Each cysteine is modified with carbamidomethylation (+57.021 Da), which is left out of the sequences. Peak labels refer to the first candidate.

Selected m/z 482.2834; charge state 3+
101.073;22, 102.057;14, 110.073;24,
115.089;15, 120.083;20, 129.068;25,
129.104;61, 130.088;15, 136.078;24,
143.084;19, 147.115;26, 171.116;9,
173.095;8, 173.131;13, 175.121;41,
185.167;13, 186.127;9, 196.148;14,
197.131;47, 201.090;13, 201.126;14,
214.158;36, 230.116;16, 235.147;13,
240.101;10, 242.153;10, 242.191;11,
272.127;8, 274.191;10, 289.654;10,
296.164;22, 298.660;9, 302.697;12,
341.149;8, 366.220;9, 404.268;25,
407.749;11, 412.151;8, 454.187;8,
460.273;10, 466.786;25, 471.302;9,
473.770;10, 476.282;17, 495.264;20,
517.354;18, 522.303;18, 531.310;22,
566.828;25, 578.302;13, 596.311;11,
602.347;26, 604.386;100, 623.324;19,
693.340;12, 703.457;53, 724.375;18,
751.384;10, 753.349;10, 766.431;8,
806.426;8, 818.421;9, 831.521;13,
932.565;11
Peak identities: y1 +R = 175.121, y3 +TK = 404.268, y4 +I = 517.354, y5 +S = 604.386, y5 2+ = 302.697, y6 +V = 703.457, y7 +Q = 831.521, y8 +T = 932.565, y8 2+ = 466.786, y9 2+ +E = 531.310, y10 2+ +A = 566.828, y11 2+ +A = 602.347, b2 +QI = 242.153, y7-NH3 2+ = 407.749, y9-H2O 2+ = 522.303, b3-NH3 = 296.164, b4-H2O = 366.220, b5-H2O = 495.264, b6-H2O = 596.311, b7-H2O = 724.375, a1 = 101.073, a2 = 214.158, parent-H2O 3+ = 476.282, internal AA-CO = 115.089, internal AA = 143.084, internal AE-CO = 173.095, internal SI-CO = 173.131, internal AE = 201.090, internal SI = 201.126, internal TQ = 230.116, internal AAE = 272.127, Imm-E = 102.057
ID: QIAAETQVSITKR 99%
Mods: none
Molecular formula: C61H109N19O21
Calculated monoisotopic mass: 1443.8045 Da
Matched intensity: 58%
Bond coverage: 10 of 12
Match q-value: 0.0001
Protein: Bifunctional protein FolD (folD, A0A1D2L758)

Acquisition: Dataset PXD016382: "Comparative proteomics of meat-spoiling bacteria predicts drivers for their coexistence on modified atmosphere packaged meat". Sample details: material: bacterial cells; medium: meat simulation medium; time: exponential growth phase. The sample was digested using trypsin. Instrument = Q Exactive HF-X; fragmentation = HCD.